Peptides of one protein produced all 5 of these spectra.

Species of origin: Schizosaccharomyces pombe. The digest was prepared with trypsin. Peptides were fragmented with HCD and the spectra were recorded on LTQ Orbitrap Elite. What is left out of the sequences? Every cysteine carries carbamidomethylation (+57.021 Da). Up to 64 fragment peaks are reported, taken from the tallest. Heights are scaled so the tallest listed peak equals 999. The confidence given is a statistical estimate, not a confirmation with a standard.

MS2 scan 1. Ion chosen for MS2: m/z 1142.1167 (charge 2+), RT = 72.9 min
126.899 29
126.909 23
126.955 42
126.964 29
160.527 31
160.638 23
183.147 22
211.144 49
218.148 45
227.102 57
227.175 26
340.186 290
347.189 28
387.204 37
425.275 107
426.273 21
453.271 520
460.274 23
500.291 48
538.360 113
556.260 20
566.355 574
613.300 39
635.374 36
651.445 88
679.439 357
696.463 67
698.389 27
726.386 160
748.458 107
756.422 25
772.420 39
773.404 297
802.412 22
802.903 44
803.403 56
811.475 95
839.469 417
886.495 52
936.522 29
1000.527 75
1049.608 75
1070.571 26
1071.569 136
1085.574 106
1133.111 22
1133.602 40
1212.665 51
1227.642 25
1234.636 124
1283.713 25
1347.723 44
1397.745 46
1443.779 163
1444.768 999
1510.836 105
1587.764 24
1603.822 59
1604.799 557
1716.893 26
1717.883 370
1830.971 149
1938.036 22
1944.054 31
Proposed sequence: IPEIILCPIYANLPSELQ(deam)AK
Match confidence: near certain
Explained peaks: 183.147 -> a_2; 211.144 -> b_2; 218.148 -> y_2; 227.102 -> internal PE; 227.175 -> internal II; 340.186 -> b_3; 347.189 -> y_3; 387.204 -> internal ILC; 425.275 -> a_4; 453.271 -> b_4; 460.274 -> y_4; 500.291 -> internal IILC; 538.360 -> a_5; 556.260 -> internal PSELQ(deam); 566.355 -> b_5; 651.445 -> a_6; 679.439 -> b_6; 726.386 -> internal PEIILC; 773.404 -> y_7; 802.903 -> y_14++; 803.403 -> y_14++ isotope; 811.475 -> a_7; 839.469 -> b_7; 886.495 -> y_8; 936.522 -> b_8; 1000.527 -> y_9; 1049.608 -> b_9; 1071.569 -> y_10; 1085.574 -> y_19++; 1133.111 -> parent-H2O++; 1133.602 -> parent-NH3++; 1212.665 -> b_10; 1234.636 -> y_11; 1283.713 -> b_11; 1347.723 -> y_12; 1397.745 -> b_12; 1444.768 -> y_13; 1510.836 -> b_13; 1587.764 -> y_14-NH3; 1604.799 -> y_14; 1717.883 -> y_15; 1830.971 -> y_16; 1944.054 -> y_17

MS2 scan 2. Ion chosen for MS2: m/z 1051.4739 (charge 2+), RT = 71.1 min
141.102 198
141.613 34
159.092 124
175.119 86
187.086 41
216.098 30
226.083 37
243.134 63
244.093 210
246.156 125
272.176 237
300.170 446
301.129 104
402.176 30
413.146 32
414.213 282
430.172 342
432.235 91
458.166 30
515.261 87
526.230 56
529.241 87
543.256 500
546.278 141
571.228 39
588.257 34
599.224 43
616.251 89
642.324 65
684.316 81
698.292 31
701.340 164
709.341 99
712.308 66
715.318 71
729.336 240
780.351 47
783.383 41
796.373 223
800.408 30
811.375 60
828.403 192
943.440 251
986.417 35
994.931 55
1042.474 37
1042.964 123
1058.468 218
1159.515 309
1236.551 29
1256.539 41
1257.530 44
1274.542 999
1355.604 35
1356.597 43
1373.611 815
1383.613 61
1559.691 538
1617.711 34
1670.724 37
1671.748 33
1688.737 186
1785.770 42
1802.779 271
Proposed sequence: IWNEWVDTDFSYNWAR
Match confidence: near certain
Explained peaks: 159.092 -> imm. W; 175.119 -> y_1; 216.098 -> internal NE-CO; 226.083 -> internal NE-H2O; 244.093 -> internal NE; 246.156 -> y_2; 272.176 -> a_2; 300.170 -> b_2; 301.129 -> internal WN; 414.213 -> b_3; 430.172 -> internal WNE; 432.235 -> y_3; 515.261 -> a_4; 526.230 -> b_4-NH3; 529.241 -> internal NEWV; 543.256 -> b_4; 546.278 -> y_4; 616.251 -> internal WNEW; 701.340 -> a_5; 709.341 -> y_5; 712.308 -> b_5-NH3; 729.336 -> b_5; 780.351 -> y_12++; 796.373 -> y_6; 800.408 -> a_6; 811.375 -> b_6-NH3; 828.403 -> b_6; 986.417 -> y_15-NH3++; 994.931 -> y_15++; 1042.474 -> parent-H2O++; 1042.964 -> parent-NH3++; 1058.468 -> y_8; 1159.515 -> b_9; 1256.539 -> y_10-H2O; 1274.542 -> y_10; 1355.604 -> y_11-H2O; 1356.597 -> y_11-NH3; 1373.611 -> y_11; 1559.691 -> y_12; 1670.724 -> b_13; 1688.737 -> y_13; 1802.779 -> y_14

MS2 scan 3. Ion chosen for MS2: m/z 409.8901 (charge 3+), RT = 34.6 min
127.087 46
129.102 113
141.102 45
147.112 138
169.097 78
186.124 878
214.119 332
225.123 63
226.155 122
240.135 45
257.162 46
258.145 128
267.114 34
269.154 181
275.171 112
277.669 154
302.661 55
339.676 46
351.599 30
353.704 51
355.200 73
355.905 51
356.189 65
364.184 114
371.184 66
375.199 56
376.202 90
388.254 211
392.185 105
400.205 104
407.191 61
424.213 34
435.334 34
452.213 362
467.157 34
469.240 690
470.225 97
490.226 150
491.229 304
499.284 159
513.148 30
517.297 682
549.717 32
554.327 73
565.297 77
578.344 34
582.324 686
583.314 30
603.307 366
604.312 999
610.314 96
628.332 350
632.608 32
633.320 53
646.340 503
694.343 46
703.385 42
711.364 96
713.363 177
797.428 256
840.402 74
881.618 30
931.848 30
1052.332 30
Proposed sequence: KPENIEELQK
Match confidence: near certain
Explained peaks: 129.102 -> y_1-H2O; 147.112 -> y_1; 169.097 -> b_3-H2O++; 226.155 -> b_2; 257.162 -> y_2-H2O; 258.145 -> y_2-NH3; 275.171 -> y_2; 355.200 -> b_3; 356.189 -> b_6++; 388.254 -> y_3; 452.213 -> b_4-NH3; 469.240 -> b_4; 499.284 -> y_4-H2O; 517.297 -> y_4; 554.327 -> a_5; 565.297 -> b_5-NH3; 582.324 -> b_5; 628.332 -> y_5-H2O; 646.340 -> y_5; 694.343 -> b_6-NH3; 711.364 -> b_6; 840.402 -> b_7

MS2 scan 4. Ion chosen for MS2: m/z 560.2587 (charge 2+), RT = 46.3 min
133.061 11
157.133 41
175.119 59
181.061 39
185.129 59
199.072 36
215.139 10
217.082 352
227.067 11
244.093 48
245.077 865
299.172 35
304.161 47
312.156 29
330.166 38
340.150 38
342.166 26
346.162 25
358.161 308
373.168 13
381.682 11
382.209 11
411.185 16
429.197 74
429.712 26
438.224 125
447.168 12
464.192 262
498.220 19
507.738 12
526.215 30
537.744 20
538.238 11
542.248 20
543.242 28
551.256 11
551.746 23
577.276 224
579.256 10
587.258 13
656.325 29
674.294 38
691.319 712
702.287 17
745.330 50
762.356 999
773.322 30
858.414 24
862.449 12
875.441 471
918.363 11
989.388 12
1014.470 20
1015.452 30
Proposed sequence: DQ(deam)LANLCER
Match confidence: near certain
Explained peaks: 157.133 -> internal LA-CO; 175.119 -> y_1; 185.129 -> internal LA; 217.082 -> a_2; 227.067 -> b_2-H2O; 245.077 -> b_2; 299.172 -> internal LAN; 304.161 -> y_2; 330.166 -> a_3; 340.150 -> b_3-H2O; 346.162 -> y_5++; 358.161 -> b_3; 373.168 -> y_6-NH3++; 381.682 -> y_6++; 411.185 -> b_4-H2O; 429.197 -> b_4; 429.712 -> y_7-NH3++; 438.224 -> y_7++; 447.168 -> y_3-NH3; 464.192 -> y_3; 526.215 -> b_5-NH3; 543.242 -> b_5; 551.256 -> parent-H2O++; 551.746 -> parent-NH3++; 577.276 -> y_4; 656.325 -> b_6; 674.294 -> y_5-NH3; 691.319 -> y_5; 745.330 -> y_6-NH3; 762.356 -> y_6; 858.414 -> y_7-NH3; 875.441 -> y_7

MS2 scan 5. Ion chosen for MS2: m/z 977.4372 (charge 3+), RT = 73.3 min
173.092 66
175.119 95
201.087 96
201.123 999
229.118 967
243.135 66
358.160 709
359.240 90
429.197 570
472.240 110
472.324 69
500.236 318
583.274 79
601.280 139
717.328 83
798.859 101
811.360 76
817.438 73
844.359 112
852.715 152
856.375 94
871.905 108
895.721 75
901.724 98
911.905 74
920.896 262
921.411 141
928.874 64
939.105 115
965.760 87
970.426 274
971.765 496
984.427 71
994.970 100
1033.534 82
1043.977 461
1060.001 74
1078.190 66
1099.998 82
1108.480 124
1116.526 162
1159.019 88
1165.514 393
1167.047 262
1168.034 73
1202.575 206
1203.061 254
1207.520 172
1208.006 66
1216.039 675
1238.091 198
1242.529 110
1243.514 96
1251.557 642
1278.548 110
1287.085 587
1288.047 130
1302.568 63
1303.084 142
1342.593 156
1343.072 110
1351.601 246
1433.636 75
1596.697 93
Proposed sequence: DLEAATNEFVEDYSSKFS(ph)SEELALR
Match confidence: very likely
Explained peaks: 173.092 -> internal AT; 175.119 -> y_1; 201.087 -> internal EA; 201.123 -> a_2; 229.118 -> b_2; 243.135 -> internal LE; 358.160 -> b_3; 359.240 -> y_3; 429.197 -> b_4; 472.240 -> a_5; 472.324 -> y_4; 500.236 -> b_5; 583.274 -> b_6-H2O; 601.280 -> b_6; 717.328 -> y_12++; 798.859 -> y_13++; 817.438 -> y_7; 844.359 -> b_8; 856.375 -> y_14++; 871.905 -> y_15-H3PO4++; 911.905 -> y_15-H2O++; 920.896 -> y_15++; 970.426 -> y_16++; 971.765 -> parent-NH3+++; 984.427 -> y_8; 994.970 -> y_17-H3PO4++; 1033.534 -> y_9-H3PO4; 1043.977 -> y_17++; 1099.998 -> y_18-NH3++; 1108.480 -> y_18++; 1116.526 -> y_19-H3PO4++; 1165.514 -> y_19++; 1167.047 -> y_20-H3PO4++; 1202.575 -> y_21-H3PO4++; 1207.520 -> y_20-NH3++; 1216.039 -> y_20++; 1238.091 -> y_22-H3PO4++; 1242.529 -> y_21-H2O++; 1251.557 -> y_21++; 1278.548 -> y_22-NH3++; 1287.085 -> y_22++; 1342.593 -> y_23-H2O++; 1343.072 -> y_23-NH3++; 1351.601 -> y_23++

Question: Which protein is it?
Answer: Pre-mRNA-splicing factor ATP-dependent RNA helicase-like protein cdc28 (cdc28, Q10752).

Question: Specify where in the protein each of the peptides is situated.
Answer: DLEAATNEFVEDYSSKFSSEELALR (195-219), IPEIILCPIYANLPSELQAK (658-677), IWNEWVDTDFSYNWAR (903-918), DQLANLCER (935-943), KPENIEELQK (1039-1048).

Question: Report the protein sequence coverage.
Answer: 80 of 1055 residues, which is 8%.